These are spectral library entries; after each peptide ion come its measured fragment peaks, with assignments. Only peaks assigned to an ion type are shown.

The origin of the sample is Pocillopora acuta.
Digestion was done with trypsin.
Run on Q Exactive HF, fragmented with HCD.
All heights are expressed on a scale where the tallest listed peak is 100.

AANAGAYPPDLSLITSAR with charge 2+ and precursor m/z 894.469
{136.0757, 18} imm(Y); {173.1281, 4} internal LS-CO; {175.1193, 10} y1; {185.0918, 3} internal PD-CO; {186.0879, 5} internal AN; {200.1028, 3} internal AGA; {201.1230, 5} internal LS; {213.0868, 3} internal PD; {215.1392, 3} internal IT; {243.1088, 3} internal NAG
{257.1242, 9} b3; {261.1244, 4} internal YP; {314.1435, 5} internal ANAG; {368.1556, 14} b5-NH3; {385.1803, 4} b5; {439.1930, 13} b6-NH3; {456.2213, 8} b6; {585.3312, 22} y11^2; {602.2564, 13} b7-NH3; {619.2833, 4} b7
{860.5275, 9} y8; {885.4572, 3} precursor-H2O^2; {975.5556, 5} y9; {1072.6060, 10} y10; {1152.6299, 4} y11-NH3; {1169.6532, 100} y11; {1332.7155, 20} y12; {1403.7527, 5} y13; {1460.7738, 9} y14
ID confidence: near certain, 99%